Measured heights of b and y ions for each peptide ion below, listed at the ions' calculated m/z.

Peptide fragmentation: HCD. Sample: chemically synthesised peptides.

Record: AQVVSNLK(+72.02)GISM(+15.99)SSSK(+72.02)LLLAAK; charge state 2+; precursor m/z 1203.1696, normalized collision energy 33
147.113 : 11 "y1"
200.103 : 100 "b2"
218.150 : 12 "y2"
289.187 : 28 "y3"
299.171 : 83 "b3"
398.240 : 14 "b4"
402.271 : 28 "y4"
485.272 : 13 "b5"
515.355 : 19 "y5"
599.315 : 4 "b6"
628.439 : 16 "y6"
712.399 : 26 "b7"
828.555 : 10 "y7"
912.515 : 9 "b8"
915.587 : 9 "y8"
969.536 : 5 "b9"
1002.619 : 10 "y9"
1082.620 : 9 "b10"
1089.651 : 15 "y10"
1236.687 : 8 "y11"
1323.719 : 39 "y12"
1436.803 : 7 "y13"
1493.824 : 43 "y14"
1693.940 : 13 "y15"

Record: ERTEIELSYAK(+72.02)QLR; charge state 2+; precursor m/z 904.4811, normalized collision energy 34
175.119 : 100 "y1"
286.151 : 13 "b2"
288.203 : 9 "y2"
516.241 : 18 "b4"
590.322 : 15 "y9^2"
629.325 : 9 "b5"
839.960 : 49 "y13^2"
850.478 : 14 "y6"
937.510 : 33 "y7"
1050.594 : 33 "y8"
1179.637 : 29 "y9"
1192.584 : 20 "b10"
1292.721 : 33 "y10"
1522.811 : 27 "y12"
1633.843 : 13 "b13"

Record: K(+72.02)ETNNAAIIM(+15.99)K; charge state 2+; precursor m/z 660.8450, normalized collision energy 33
147.113 : 9 "y1"
294.148 : 25 "y2"
330.166 : 18 "b2"
365.672 : 1 "b6^2"
388.720 : 4 "y7^2"
407.232 : 20 "y3"
431.214 : 21 "b3"
520.316 : 7 "y4"
545.257 : 1 "b4"
591.353 : 9 "y5"
659.299 : 1 "b5"
662.391 : 6 "y6"
730.337 : 3 "b6"
776.433 : 100 "y7"
801.374 : 3 "b7"
914.458 : 2 "b8"
991.524 : 18 "y9"
1120.567 : 5 "y10"

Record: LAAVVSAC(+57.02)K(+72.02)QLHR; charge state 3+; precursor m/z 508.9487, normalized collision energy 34
175.119 : 100 "y1"
185.128 : 70 "b2"
256.166 : 28 "b3"
312.178 : 37 "y2"
355.234 : 4 "b4"
377.222 : 2 "y5^2"
425.262 : 23 "y3"
553.320 : 25 "y4"
753.437 : 30 "y5"
772.402 : 2 "b8"
1071.536 : 2 "y8"

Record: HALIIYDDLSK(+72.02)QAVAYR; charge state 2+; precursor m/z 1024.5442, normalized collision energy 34
175.119 : 29 "y1"
209.103 : 100 "b2"
322.187 : 69 "b3"
409.219 : 9 "y3"
435.271 : 49 "b4"
548.355 : 8 "b5"
994.532 : 7 "y8"
1054.557 : 33 "b9"
1107.616 : 40 "y9"
1222.643 : 88 "y10"
1337.670 : 27 "y11"
1500.733 : 50 "y12"
1613.817 : 54 "y13"
1726.901 : 29 "y14"
1839.985 : 21 "y15"

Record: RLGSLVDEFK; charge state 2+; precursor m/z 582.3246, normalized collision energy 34
147.113 : 46 "y1"
270.192 : 1 "b2"
294.181 : 49 "y2"
313.703 : 2 "b6^2"
327.214 : 1 "b3"
371.216 : 1 "b7^2"
414.246 : 2 "b4"
423.224 : 10 "y3"
527.330 : 18 "b5"
538.251 : 9 "y4"
626.398 : 19 "b6"
637.319 : 2 "y5"
741.425 : 100 "b7"
750.403 : 3 "y6"
870.468 : 100 "b8"
894.457 : 2 "y8"
1007.541 : 3 "y9"
1017.536 : 27 "b9"

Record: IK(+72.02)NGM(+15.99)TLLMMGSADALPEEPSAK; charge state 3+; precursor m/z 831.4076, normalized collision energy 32
147.113 : 21 "y1"
218.150 : 15 "y2"
305.182 : 5 "y3"
314.207 : 21 "b2"
367.181 : 4 "b6^2"
379.190 : 30 "y7^2"
402.235 : 73 "y4"
423.723 : 8 "b7^2"
428.250 : 11 "b3"
480.265 : 23 "b8^2"
485.272 : 8 "b4"
531.277 : 21 "y5"
545.785 : 2 "b9^2"
564.283 : 4 "y11^2"
632.307 : 4 "b5"
636.309 : 5 "y13^2"
660.320 : 3 "y6"
683.332 : 3 "b12^2"
733.355 : 26 "b6"
757.373 : 100 "y7"
846.439 : 27 "b7"
868.425 : 1 "b16^2"
870.457 : 32 "y8"
930.958 : 2 "y18^2"
941.494 : 20 "y9"
959.523 : 34 "b8"
1056.521 : 21 "y10"
1090.008 : 7 "y21^2"
1090.563 : 10 "b9"
1094.520 : 2 "b20^2"
1127.558 : 6 "y11"
1173.555 : 1 "b22^2"
1214.590 : 2 "y12"
1221.604 : 2 "b10"
1271.611 : 5 "y13"
1402.652 : 6 "y14"
1533.692 : 2 "y15"

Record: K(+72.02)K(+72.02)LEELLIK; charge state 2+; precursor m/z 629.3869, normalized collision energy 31
147.113 : 84 "y1"
260.197 : 44 "y2"
372.729 : 1 "y6^2"
373.281 : 18 "y3"
401.239 : 61 "b2"
443.250 : 14 "b6^2"
486.365 : 10 "y4"
514.324 : 33 "b3"
529.329 : 7 "y8^2"
615.408 : 14 "y5"
643.366 : 16 "b4"
744.450 : 34 "y6"
772.409 : 18 "b5"
857.534 : 100 "y7"
885.493 : 23 "b6"
998.577 : 13 "b7"
1057.650 : 28 "y8"
1111.661 : 1 "b8"